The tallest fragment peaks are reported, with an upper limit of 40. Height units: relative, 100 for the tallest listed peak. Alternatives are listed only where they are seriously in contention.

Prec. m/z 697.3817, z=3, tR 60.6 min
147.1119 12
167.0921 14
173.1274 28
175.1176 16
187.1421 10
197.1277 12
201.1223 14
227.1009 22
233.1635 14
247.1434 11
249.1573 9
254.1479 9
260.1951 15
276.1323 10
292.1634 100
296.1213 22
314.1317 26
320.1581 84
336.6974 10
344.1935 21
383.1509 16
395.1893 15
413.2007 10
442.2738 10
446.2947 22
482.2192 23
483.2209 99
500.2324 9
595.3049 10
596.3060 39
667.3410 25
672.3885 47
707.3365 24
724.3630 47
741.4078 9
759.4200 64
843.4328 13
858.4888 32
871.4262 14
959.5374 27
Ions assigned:
147.1119 y1
260.1951 y2
446.2947 y4
672.3885 y6
336.6974 y6²⁺
759.4200 y7
858.4888 y8
959.5374 y9
320.1581 b2
483.2209 b3
596.3060 b4
667.3410 b5
724.3630 b6
871.4262 b7
741.4078 y7-H2O
292.1634 a2
843.4328 a7
173.1274 int(TV-CO)
201.1223 int(TV)
227.1009 int(PE)
276.1323 int(AGF)
296.1213 int(SPE-H2O)
314.1317 int(SPE)
413.2007 int(VSPE)
Likeliest peptide: (cam)-VYYIAGFFLTVSPESVLK (75%) or other (25%)

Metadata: Experimental condition: genotype: wild type. Protein cleavage by trypsin. Ions fragmented via HCD.